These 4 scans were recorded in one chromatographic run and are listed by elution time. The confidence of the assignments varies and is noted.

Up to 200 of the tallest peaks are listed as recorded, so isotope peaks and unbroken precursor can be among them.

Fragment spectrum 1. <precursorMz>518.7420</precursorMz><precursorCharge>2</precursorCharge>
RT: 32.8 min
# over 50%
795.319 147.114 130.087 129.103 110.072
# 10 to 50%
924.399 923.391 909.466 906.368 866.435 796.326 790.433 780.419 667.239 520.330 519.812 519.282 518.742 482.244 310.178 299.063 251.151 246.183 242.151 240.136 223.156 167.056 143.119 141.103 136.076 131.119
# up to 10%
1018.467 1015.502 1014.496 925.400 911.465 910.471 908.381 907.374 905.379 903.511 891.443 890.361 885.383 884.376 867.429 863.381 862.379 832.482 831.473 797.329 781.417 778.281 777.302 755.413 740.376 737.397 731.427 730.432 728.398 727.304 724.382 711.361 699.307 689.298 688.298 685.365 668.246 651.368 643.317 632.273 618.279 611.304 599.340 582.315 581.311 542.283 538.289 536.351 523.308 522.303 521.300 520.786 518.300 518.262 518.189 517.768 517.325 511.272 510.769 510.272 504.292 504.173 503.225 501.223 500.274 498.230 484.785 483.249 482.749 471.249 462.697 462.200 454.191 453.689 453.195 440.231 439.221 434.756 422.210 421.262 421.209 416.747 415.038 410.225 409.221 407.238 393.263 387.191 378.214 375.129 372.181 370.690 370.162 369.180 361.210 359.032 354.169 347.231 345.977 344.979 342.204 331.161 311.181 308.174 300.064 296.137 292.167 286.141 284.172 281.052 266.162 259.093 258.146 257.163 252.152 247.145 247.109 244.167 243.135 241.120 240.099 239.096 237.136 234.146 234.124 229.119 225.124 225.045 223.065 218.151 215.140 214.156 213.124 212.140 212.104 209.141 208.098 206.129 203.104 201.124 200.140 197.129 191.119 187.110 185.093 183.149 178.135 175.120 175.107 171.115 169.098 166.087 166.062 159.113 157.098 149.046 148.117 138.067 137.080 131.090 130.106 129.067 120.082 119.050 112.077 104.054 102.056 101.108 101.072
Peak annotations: {"147.114": "y1 +K", "310.178": "y2 +Y", "632.273": "y5 +E[Cation:Na]GN", "923.391": "y7 +QY", "462.200": "y7^2", "242.151": "b2 +IQ", "727.304": "b6", "129.103": "y1-H2O", "130.087": "y1-NH3", "292.167": "y2-H2O", "905.379": "y7-H2O", "906.368": "y7-NH3", "453.195": "y7-H2O^2", "453.689": "y7-NH3^2", "225.124": "b2-NH3", "214.156": "a2", "699.307": "a6", "518.742": "precursor^2", "101.072": "imm. Q", "101.108": "imm. K", "136.076": "imm. Y", "130.106": "y1-H2O iso1", "131.090": "y1-NH3 iso1", "137.080": "imm. Y iso1", "148.117": "y1 iso1", "311.181": "y2 iso1", "454.191": "y7-NH3^2 iso1", "462.697": "y7^2 iso1", "907.374": "y7-NH3 iso1", "908.381": "y7-NH3 iso2", "924.399": "y7 iso1", "925.400": "y7 iso2"}
Proposed sequence: IQYEGNYK, carrying a sodium ion in place of a proton (+21.982 Da) at an undetermined site (0.90)

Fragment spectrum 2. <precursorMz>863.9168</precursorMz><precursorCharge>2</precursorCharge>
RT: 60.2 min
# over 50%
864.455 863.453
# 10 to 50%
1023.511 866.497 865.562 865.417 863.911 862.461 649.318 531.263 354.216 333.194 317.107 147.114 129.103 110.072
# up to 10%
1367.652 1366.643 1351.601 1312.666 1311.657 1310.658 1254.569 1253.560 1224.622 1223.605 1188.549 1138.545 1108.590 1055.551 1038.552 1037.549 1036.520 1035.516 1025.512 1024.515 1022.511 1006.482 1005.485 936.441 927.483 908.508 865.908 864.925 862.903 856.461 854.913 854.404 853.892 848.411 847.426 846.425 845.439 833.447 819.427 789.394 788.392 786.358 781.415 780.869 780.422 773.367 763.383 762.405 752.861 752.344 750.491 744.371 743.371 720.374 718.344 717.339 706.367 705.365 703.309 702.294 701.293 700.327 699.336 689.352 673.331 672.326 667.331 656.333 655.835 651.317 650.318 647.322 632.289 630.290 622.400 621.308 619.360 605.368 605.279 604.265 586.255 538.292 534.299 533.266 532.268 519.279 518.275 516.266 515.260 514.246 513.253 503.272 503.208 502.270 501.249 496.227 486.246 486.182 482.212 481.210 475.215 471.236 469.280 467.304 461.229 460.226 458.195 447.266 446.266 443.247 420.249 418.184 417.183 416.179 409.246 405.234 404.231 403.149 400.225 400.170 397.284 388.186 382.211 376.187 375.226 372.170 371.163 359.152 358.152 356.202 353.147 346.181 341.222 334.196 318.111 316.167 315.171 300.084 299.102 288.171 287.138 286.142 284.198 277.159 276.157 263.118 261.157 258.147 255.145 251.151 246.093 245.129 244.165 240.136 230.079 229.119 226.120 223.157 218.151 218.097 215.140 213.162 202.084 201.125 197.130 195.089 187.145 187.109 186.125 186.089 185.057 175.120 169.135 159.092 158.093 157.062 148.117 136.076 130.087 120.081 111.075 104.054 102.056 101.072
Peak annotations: {"147.114": "y1 +K", "276.157": "y2 +E", "375.226": "y3 +V", "538.292": "y4 +Y", "667.331": "y5 +E", "780.422": "y6 +L", "908.508": "y7 +K", "1037.549": "y8 +E", "1108.590": "y9 +A", "1223.605": "y10 +D", "1310.658": "y11 +S", "655.835": "y11^2", "705.365": "y12^2 +V", "202.084": "b2 +SN", "317.107": "b3 +D", "416.179": "b4 +V", "503.208": "b5 +S", "1188.549": "b11", "1351.601": "b12 +Y", "129.103": "y1-H2O", "130.087": "y1-NH3", "258.147": "y2-H2O", "649.318": "y5-H2O", "762.405": "y6-H2O", "763.383": "y6-NH3", "647.322": "y11-NH3^2", "185.057": "b2-NH3", "299.102": "b3-H2O", "300.084": "b3-NH3", "486.182": "b5-NH3", "586.255": "b11-NH3^2", "717.339": "b13-NH3^2", "388.186": "a4", "475.215": "a5", "854.404": "precursor-H2O^2", "854.913": "precursor-NH3^2", "403.149": "SDAE internal", "534.299": "KLEY internal", "102.056": "imm. E", "136.076": "imm. Y", "148.117": "y1 iso1", "277.159": "y2 iso1", "318.111": "b3 iso1", "650.318": "y5-H2O iso1", "651.317": "y5-H2O iso2", "656.333": "y11^2 iso1", "1038.552": "y8 iso1", "1311.657": "y11 iso1", "1312.666": "y11 iso2"}
Proposed sequence: SNDVSDAEKLEYVEK at M+1 (0.99)

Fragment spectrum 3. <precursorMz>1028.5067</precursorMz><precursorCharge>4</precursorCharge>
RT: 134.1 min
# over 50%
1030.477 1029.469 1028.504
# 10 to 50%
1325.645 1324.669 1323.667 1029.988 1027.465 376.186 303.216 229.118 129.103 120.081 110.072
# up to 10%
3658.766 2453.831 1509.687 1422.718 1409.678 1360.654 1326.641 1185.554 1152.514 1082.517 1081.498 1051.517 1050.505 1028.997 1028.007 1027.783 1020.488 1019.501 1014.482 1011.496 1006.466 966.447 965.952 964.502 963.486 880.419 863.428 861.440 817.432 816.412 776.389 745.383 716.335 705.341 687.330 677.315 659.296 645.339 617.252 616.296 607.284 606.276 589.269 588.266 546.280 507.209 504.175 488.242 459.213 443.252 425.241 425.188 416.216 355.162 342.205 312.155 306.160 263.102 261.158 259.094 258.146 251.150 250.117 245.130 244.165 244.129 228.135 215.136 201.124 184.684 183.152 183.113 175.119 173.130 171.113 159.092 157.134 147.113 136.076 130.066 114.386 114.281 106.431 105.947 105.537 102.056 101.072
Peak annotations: {"175.119": "y1 +R", "303.216": "y2 +K", "745.383": "y6", "816.412": "y7 +A", "963.486": "y8 +F", "1050.505": "y9 +S", "687.330": "y11^2 +WH", "965.952": "y17^2", "1006.466": "y27^3", "229.118": "b2 +LD", "342.205": "b3 +I", "443.252": "b4 +T", "863.428": "b16^2", "425.241": "b4-H2O", "201.124": "a2", "102.056": "imm. E", "110.072": "imm. H", "120.081": "imm. F", "136.076": "imm. Y", "159.092": "imm. W", "966.447": "y17^2 iso1", "1051.517": "y9 iso1"}
Proposed sequence: LDITIVADHLPGDIDHTYTSPFAGANWHSFATPEDKR at M+3 (0.65) / LDITIVADHLPGDIDHTYTSPFAGAN[Deamidated]WHSFATPEDKR at M+2 (0.25)

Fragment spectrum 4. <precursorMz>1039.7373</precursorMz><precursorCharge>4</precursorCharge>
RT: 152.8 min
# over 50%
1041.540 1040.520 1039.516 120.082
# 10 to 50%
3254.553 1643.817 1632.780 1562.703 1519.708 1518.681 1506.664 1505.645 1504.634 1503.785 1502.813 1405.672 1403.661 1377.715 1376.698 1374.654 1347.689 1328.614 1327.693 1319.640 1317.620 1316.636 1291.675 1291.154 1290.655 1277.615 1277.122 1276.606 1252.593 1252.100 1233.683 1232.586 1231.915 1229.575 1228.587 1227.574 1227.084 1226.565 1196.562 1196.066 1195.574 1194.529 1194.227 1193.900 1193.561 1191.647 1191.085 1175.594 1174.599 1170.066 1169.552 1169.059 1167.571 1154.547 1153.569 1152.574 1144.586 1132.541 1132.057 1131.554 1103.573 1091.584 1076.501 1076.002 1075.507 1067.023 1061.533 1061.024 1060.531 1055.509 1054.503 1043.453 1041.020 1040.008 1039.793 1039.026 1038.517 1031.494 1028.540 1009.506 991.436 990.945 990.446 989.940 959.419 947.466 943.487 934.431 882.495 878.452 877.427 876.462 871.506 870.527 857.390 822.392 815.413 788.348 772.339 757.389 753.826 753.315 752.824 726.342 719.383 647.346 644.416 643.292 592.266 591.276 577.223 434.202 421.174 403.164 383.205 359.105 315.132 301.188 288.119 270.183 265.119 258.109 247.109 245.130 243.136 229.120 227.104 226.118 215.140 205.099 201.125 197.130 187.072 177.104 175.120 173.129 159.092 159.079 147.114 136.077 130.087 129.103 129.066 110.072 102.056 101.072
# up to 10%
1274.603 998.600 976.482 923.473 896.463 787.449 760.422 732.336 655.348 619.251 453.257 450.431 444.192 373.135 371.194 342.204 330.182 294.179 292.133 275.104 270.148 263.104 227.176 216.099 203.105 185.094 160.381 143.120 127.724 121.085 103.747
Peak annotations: {"175.120": "y1 +R", "644.416": "y6", "1191.647": "y11", "1376.698": "y14 +GGA", "757.389": "y15^2 +H", "878.452": "y17^2 +IE", "1009.506": "y19^2 +FD", "1067.023": "y20^2 +D", "1169.059": "y22^2 +GF", "1226.565": "y23^2 +D", "1274.603": "y35^3", "205.099": "b2 +FG", "577.223": "b6", "959.419": "b9 +PER", "1504.634": "b14", "752.824": "b14^2", "1174.599": "y11-NH3", "1131.554": "y21-H2O^2", "1132.057": "y21-NH3^2", "1316.636": "y25-H2O^2", "444.192": "b5-H2O", "177.104": "a2", "258.109": "AGE internal", "270.183": "AVV internal", "315.132": "GAGE internal", "371.194": "VVDG internal", "373.135": "AGED internal", "383.205": "PER internal", "102.056": "imm. E", "110.072": "imm. H", "120.082": "imm. F", "136.077": "imm. Y", "121.085": "imm. F iso1", "1169.552": "y22^2 iso1", "1175.594": "y11-NH3 iso1", "1505.645": "b14 iso1"}
Proposed sequence: FGAGEDPERPFDDAVVDGFDFDIEHGGATGYPELATALR at M+2 (0.90)

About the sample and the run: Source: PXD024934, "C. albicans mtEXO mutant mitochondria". The sample was taken from Candida albicans. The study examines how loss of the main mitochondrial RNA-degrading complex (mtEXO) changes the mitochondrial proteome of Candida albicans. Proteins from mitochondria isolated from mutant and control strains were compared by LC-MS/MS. Isolated mitochondria; filter-aided sample preparation with trypsin digestion on 30 kDa spin filters; LC-MS/MS on an LTQ Orbitrap Elite. The sample: material: isolated mitochondria; extract: FASP trypsin digest. Digestion of the proteins employed trypsin. Acquisition details: instrument LTQ Orbitrap Elite, fragmentation HCD.